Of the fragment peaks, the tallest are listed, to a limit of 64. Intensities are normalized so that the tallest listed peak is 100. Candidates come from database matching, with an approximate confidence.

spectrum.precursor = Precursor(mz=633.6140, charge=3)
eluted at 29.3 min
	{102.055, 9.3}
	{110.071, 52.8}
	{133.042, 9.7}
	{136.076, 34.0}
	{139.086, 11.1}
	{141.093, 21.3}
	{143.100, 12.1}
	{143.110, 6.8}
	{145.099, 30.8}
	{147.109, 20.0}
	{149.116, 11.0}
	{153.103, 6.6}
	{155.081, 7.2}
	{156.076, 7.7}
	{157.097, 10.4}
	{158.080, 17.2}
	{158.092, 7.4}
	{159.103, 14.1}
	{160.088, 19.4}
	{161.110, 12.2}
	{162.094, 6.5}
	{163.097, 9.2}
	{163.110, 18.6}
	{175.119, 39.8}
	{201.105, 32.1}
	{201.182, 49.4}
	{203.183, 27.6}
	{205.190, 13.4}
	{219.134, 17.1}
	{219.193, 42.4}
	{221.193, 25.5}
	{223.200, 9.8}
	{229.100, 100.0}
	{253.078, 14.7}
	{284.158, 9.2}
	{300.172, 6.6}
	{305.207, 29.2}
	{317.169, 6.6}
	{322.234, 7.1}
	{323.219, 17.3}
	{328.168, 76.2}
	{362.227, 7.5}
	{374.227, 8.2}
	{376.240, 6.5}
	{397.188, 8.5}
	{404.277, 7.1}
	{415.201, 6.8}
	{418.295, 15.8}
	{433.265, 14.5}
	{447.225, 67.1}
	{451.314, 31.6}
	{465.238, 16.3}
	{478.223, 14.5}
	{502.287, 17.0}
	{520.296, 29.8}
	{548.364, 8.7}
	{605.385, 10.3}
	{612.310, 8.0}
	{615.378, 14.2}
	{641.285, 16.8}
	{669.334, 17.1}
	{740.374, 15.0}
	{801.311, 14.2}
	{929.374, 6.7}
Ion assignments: 175.119 y1, 136.076 imm(Y), 669.334 b3, 641.285 y5, 465.238 b1, 740.374 b4, 478.223 y4, 801.311 y6, 133.042 imm(C(cam)), 102.055 imm(E), 612.310 b2, 158.092 y1-NH3, 929.374 y7
Candidate sequences:
#1 (+304.21)-C(+57.02)FGATEQC(+57.02)YSTDR (very high)
Modifications: an iTRAQ 8-plex tag on the N-terminus, carbamidomethylation on C1 and carbamidomethylation on C8
Formula: C71[13C]7H119N22[15N]O28S2
Precursor error: -2.1 ppm
Backbone bonds with an ion: 9 of 12
Source protein: Basement membrane-specific heparan sulfate proteoglycan core protein (C7M84_024880, A0A3R7MHL2)
Protein positions: 326-338
Observed mass: 1897.820 Da
Cleavage: one end was not made by the enzyme

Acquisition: Sample: Penaeus vannamei. Sample details: material: hepatopancreas; treatment: white spot syndrome virus infection; time: 12 h post infection. Cleavage enzyme: trypsin. Instrument: Q Exactive HF.